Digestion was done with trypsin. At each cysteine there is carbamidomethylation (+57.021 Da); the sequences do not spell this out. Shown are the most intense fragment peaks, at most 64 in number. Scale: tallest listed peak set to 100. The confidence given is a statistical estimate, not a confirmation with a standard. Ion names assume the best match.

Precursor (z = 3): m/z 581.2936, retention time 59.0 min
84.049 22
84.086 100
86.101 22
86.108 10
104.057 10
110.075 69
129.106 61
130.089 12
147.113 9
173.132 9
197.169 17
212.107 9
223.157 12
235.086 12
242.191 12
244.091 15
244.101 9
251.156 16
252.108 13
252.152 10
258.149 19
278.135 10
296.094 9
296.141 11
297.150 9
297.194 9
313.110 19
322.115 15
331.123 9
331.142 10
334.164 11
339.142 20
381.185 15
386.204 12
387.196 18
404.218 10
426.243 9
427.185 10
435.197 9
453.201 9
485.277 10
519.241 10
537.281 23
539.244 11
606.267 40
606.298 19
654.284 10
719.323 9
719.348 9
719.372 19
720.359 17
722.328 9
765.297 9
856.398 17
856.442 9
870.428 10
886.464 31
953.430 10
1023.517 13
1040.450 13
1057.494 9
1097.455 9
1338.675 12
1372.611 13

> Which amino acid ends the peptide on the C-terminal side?
K, lysine.

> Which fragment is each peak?
129.106 y1-H2O, 130.089 y1-NH3, 147.113 y1, 242.191 b2, 258.149 y2-H2O, 278.135 b5-NH3++, 313.110 internal QDS-H2O, 331.123 internal QDS, 339.142 internal SNH, 386.204 y3-H2O, 387.196 y3-NH3, 404.218 y3, 485.277 b4, 519.241 y4, 606.267 y5, 719.348 y6, 856.398 y7, 886.464 b8, 953.430 y8-NH3, 1023.517 b9, 1040.450 y9-NH3, 1057.494 y9, 1338.675 b12, 1372.611 y12

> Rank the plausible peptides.
KLQDSISNHLSDQEK (prob. 0.99)

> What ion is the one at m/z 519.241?
The ion observed at m/z 519.241 is y4. It represents the last 4 residues (DQEK), charge 1+.